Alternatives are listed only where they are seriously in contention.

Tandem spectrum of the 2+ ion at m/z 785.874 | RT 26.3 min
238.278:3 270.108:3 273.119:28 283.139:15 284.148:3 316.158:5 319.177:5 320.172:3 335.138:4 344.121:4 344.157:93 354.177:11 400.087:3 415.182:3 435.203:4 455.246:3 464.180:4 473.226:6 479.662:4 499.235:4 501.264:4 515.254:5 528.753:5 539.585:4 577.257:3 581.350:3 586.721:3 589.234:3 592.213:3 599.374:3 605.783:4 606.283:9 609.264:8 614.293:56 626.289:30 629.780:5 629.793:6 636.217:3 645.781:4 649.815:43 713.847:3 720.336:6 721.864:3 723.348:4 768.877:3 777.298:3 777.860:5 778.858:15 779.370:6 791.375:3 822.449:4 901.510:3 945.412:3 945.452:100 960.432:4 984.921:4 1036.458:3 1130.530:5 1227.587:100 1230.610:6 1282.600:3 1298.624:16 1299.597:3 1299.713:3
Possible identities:
  [Carbamidomethyl]-SQAPGQPGASQWGSR [likely]
Explained peaks: 945.452 y9, 1227.587 y12, 344.157 b3, 614.293 y12++, 649.815 y13++, 626.289 b6, 273.119 b2, 1298.624 y13, 283.139 int. PGQ, 354.177 int. QAPG, 609.264 b6-NH3, 473.226 y9++, 720.336 y6, 1130.530 y11, 319.177 y3, 316.158 a3, 528.753 y10-NH3++, 605.783 y12-NH3++, 723.348 b7, 713.847 y14++, 791.375 y7

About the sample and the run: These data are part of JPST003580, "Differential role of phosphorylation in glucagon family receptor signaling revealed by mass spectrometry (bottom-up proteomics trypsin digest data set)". Sample species: Homo sapiens. Experimental condition: strain: FreeStyle 293-F; material: cells; treatment: biotinylated GCGR antagonist; dose: 1 µM; time: 10 min. Digestion protease: trypsin.